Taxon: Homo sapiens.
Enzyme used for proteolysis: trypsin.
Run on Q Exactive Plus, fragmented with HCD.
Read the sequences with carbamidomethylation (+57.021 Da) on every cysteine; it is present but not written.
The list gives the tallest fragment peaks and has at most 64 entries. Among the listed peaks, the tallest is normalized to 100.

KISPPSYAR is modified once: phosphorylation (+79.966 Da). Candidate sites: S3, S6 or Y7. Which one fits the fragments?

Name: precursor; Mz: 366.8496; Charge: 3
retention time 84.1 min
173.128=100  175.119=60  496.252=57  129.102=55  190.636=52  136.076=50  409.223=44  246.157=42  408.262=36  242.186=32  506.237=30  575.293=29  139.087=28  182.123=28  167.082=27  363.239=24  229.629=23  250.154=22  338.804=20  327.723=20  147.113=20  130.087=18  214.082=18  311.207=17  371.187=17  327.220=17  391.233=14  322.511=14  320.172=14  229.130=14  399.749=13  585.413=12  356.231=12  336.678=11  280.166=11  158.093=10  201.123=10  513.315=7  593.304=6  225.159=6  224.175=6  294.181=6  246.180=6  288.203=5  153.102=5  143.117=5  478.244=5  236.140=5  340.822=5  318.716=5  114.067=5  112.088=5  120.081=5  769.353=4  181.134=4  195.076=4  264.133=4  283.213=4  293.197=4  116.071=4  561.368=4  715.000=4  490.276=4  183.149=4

Site assignment: S3 (KIS(ph)PPSYAR). S3 accounts for y4 at 496.252, b4 at 506.237 and y5 at 593.304, which S6 cannot do. Looking at y3 at 409.223, y4 at 496.252 and b4 at 506.237, the match is with S3, not with Y7.

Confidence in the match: 99%
Ions assigned: 112.088 R-NH3 immonium, 136.076 Y immonium, 158.093 y1-NH3, 175.119 y1, 224.175 b2-H2O, 225.159 b2-NH3, 229.130 y2-NH3, 242.186 b2, 246.157 y2, 311.207 b3-H3PO4, 336.678 y6-H2O++, 408.262 b4-H3PO4, 409.223 y3, 478.244 y4-H2O, 496.252 y4, 506.237 b4, 575.293 y5-H2O, 593.304 y5